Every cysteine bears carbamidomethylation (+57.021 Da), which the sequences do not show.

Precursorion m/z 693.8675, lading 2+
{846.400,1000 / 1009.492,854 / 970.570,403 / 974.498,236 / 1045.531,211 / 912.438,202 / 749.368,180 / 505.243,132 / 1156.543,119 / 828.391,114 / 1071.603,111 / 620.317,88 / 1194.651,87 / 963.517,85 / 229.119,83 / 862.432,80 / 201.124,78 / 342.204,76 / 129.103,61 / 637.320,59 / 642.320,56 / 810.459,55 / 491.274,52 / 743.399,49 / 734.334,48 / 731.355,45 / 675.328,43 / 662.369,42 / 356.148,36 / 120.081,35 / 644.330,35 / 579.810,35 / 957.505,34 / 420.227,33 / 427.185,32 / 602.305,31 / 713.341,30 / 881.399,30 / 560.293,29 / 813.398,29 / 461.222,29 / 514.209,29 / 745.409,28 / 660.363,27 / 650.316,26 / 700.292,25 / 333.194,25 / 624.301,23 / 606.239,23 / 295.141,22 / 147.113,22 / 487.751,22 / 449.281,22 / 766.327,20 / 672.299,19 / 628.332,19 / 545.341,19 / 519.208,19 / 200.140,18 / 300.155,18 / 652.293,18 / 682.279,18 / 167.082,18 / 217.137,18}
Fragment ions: 147.113 is y1, 333.194 is y2, 420.227 is y3, 846.400 is y7, 974.498 is y8, 487.751 is y8++, 1045.531 is y9, 579.810 is y10++, 637.320 is y11++, 229.119 is b2, 342.204 is b3, 129.103 is y1-H2O, 828.391 is y7-H2O, 201.124 is a2, 300.155 is int DLA, 356.148 is int PEE, 427.185 is int PEEA, 700.292 is int PEEASW
Best hit: IDLAKPEEASWK
Assignment confidence: 0.99
Mods: none
Monoisotopic mass: 1385.7191 Da
Precursor mass error: +1.0 ppm
Matched intensity: 39%
Bond coverage: 8 of 11
Protein's organism: Toxoplasma gondii
Measured neutral mass: 1385.720 Da
Stretches of unproven order: P6-A9

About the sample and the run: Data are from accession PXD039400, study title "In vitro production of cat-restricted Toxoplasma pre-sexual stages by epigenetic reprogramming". The study's record names Homo sapiens and Toxoplasma gondii RH. Infected human fibroblasts were lysed in cell lysis buffer. Proteins were stacked on a NuPAGE gel and digested in-gel with trypsin. NanoLC-MS/MS used a 200 cm µPAC column, a 360-min gradient and a Q Exactive HF. Recorded for this sample: strain: RH AP2XII-1 mAID / AP2XI-2 mAID; material: infected human foreskin fibroblast cells; genotype: AP2XII-1 and AP2XI-2 conditional double knockdown (auxin-inducible degron); treatment: indole-3-acetic acid (AP2 depletion); time: 48 h; medium: DMEM with 10% fetal bovine serum. Enzyme used for proteolysis: trypsin. Data were collected on Q Exactive HF.